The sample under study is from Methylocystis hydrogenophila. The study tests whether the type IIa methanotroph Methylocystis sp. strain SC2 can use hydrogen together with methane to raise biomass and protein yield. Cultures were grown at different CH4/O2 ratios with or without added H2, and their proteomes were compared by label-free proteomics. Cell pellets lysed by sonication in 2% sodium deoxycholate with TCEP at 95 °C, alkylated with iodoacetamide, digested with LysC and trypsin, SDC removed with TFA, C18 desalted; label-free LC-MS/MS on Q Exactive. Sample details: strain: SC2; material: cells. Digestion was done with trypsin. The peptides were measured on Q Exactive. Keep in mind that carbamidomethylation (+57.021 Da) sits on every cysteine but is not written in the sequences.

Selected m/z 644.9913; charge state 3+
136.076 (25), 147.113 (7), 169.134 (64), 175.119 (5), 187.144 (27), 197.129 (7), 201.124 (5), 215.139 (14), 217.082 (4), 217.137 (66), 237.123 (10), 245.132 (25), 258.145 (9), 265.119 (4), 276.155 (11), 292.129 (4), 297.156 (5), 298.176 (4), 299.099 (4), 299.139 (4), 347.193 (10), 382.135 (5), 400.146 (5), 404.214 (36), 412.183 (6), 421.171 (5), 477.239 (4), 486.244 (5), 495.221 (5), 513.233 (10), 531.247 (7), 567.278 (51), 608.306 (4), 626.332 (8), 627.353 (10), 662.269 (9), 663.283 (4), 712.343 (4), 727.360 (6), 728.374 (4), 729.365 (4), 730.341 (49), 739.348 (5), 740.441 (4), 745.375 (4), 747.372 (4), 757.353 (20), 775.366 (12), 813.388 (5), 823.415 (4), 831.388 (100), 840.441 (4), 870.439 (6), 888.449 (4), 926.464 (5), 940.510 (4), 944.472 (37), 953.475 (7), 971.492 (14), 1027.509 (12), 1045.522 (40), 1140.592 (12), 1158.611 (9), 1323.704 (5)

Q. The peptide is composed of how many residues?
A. It contains 18 residues.

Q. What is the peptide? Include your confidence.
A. {"LMTDGGSLLTLTYYGAEK": "99%"}

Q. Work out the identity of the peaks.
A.
imm(Y) 136.076
y1+ 147.113
int LT-CO 187.144
int LT-H2O 197.129
int SL 201.124
int LT 215.139
int TD 217.082
a2+ 217.137
int TY-CO 237.123
b2+ 245.132
y2-H2O+ 258.145
int TY 265.119
y2+ 276.155
int YGA 292.129
y3+ 347.193
y4+ 404.214
int YGAE 421.171
y5+ 567.278
y14-NH3++ 728.374
y6+ 730.341
a8+ 747.372
b8-H2O+ 757.353
b8+ 775.366
y7+ 831.388
b9-H2O+ 870.439
b9+ 888.449
y8-H2O+ 926.464
y8+ 944.472
b10-H2O+ 971.492
y9-H2O+ 1027.509
y9+ 1045.522
y10-H2O+ 1140.592
y10+ 1158.611

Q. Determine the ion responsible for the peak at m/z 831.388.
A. The ion at m/z 831.388 is y7+, corresponding to the last 7 residues (TYYGAEK), charge 1+.